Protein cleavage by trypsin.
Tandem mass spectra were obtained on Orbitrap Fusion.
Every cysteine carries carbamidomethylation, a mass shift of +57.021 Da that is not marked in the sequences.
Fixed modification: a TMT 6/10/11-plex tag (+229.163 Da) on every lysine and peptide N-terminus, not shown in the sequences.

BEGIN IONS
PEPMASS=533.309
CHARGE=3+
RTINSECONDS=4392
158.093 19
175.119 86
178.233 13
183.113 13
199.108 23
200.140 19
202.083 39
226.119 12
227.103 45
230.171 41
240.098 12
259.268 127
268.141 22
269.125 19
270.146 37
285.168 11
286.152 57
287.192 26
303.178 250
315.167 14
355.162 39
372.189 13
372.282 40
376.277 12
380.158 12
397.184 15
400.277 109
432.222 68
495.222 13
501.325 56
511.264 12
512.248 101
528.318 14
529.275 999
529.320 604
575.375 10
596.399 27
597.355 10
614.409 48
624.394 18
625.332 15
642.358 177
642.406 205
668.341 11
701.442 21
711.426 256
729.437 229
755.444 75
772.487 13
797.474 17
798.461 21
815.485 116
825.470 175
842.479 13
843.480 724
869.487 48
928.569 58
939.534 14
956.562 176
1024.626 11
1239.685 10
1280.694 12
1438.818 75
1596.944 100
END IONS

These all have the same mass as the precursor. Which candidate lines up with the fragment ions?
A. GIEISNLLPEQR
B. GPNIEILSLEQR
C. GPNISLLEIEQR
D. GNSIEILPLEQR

A fits best. Per candidate, the matched b and y ions number 14 for A, 4 for B, 4 for C and 8 for D.

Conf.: almost certain
Fragment annotation: y1-NH3 = 158.093, y1 = 175.119, int(PE-CO) = 199.108, int(SN) = 202.083, int(PE) = 227.103, whole tag = 230.171, y2-H2O = 285.168, y2-NH3 = 286.152, b1 = 287.192, y2 = 303.178, int(ISN) = 315.167, int(PEQ) = 355.162, a2 = 372.282, b2 = 400.277, y3 = 432.222, a3 = 501.325, y4-H2O = 511.264, y4-NH3 = 512.248, y4 = 529.275, b3 = 529.320, a4 = 614.409, b4-H2O = 624.394, y5-NH3 = 625.332, y5 = 642.358, b4 = 642.406, a5 = 701.442, b5-H2O = 711.426, b5 = 729.437, y6 = 755.444, a6 = 815.485, b6-H2O = 825.470, b6 = 843.480, y7 = 869.487, a7 = 928.569, b7-NH3 = 939.534, b7 = 956.562